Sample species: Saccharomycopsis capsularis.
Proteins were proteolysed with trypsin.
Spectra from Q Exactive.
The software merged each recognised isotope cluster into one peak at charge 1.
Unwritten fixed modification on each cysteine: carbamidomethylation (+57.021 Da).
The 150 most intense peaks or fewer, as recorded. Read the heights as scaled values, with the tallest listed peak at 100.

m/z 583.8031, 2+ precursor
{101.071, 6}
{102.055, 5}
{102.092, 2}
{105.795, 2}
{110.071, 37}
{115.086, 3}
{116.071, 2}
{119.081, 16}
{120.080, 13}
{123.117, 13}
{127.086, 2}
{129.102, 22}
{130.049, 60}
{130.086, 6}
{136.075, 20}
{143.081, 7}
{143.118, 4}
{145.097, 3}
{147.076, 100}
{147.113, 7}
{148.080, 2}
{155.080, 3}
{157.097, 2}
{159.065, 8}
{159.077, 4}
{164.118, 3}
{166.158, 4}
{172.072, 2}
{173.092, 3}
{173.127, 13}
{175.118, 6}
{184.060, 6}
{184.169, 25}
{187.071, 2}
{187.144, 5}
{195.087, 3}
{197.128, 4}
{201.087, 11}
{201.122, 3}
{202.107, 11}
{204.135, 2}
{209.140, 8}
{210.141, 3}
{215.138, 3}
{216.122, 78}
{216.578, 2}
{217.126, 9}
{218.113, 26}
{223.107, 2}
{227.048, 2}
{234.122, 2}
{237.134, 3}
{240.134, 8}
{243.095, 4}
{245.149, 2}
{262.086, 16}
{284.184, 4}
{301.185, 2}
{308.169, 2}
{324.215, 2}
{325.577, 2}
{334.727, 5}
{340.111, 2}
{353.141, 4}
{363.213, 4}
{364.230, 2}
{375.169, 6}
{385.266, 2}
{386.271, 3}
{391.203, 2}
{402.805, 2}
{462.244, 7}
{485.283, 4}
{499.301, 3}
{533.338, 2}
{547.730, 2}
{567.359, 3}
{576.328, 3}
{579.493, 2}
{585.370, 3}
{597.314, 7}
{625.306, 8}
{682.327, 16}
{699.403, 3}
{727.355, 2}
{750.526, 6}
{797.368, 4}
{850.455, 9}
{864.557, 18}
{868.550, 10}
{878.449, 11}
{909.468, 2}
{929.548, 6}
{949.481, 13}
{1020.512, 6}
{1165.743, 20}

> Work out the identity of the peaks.
101.07: imm Q, 110.07: imm H, 130.05: y1-NH3, 147.08: y1, 148.08: y1 isotope, 201.09: y2-NH3, 218.11: y2, 262.09: b2, 308.17: internal-LHG, 364.23: internal-ILH, 375.17: b3, 391.20: internal-HGPV, 597.31: a5, 625.31: b5, 682.33: b6, 850.46: a8, 878.45: b8, 949.48: b9, 1020.51: b10

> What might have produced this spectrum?
1. TCILHGPVAAQ	0.99